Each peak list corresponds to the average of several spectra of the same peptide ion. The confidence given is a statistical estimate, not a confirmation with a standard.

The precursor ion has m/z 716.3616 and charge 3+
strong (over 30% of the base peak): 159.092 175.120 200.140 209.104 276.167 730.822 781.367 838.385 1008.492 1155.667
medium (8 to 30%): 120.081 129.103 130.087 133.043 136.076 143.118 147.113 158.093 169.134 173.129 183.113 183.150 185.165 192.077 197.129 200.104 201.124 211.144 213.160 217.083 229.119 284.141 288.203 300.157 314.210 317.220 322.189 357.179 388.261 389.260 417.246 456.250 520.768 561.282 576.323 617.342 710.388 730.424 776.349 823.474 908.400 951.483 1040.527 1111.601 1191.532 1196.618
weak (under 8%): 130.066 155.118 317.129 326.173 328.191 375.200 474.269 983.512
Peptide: VDERPLIC[+57.0215]GVGLGGYWAER
Conf.: 0.99
Chemical formula: C95H147N27O28S; Bonds covered: 11 of 18; Source protein: UPF0227 protein YcfP (ycfP, P0A8E1); Location: 58-76; Organism: Escherichia coli
Assigned peaks:
y7+	838.385
y9+	1008.492
y1+	175.120
immonium W	159.092
y6+	781.367
b9+	1040.527
immonium Y	136.076
b7+	823.474
b11+	1196.618
b6+	710.388
y8+	951.483
y4+	561.282
immonium C(cam)	133.043
y1-NH3+	158.093
b9++	520.768
b8+	983.512
C[+57.0215]GV internal	317.129
y3+	375.200

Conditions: organism=Escherichia coli. Fragmentation by HCD.